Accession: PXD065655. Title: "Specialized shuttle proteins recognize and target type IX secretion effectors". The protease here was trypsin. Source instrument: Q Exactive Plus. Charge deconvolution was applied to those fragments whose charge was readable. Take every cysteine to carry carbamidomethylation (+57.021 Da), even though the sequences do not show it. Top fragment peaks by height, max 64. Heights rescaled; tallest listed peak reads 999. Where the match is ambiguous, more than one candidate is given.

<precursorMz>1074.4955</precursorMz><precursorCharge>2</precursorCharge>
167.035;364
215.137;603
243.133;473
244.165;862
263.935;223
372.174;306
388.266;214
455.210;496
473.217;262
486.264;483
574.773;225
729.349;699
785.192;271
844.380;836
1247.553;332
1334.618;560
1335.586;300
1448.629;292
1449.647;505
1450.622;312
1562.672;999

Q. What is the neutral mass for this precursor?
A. Subtract 1.00728 from the m/z and multiply the result by 2: 2146.976 Da.

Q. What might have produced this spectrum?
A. LEETINNSFQQDGGENQPK (very high, 99%)

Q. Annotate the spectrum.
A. [(215.137, "a2"), (243.133, "b2"), (244.165, "y2"), (372.174, "b3"), (455.210, "b4-H2O"), (473.217, "b4"), (486.264, "y4"), (729.349, "y7"), (844.380, "y8"), (1247.553, "y11"), (1448.629, "y13"), (1562.672, "y14")]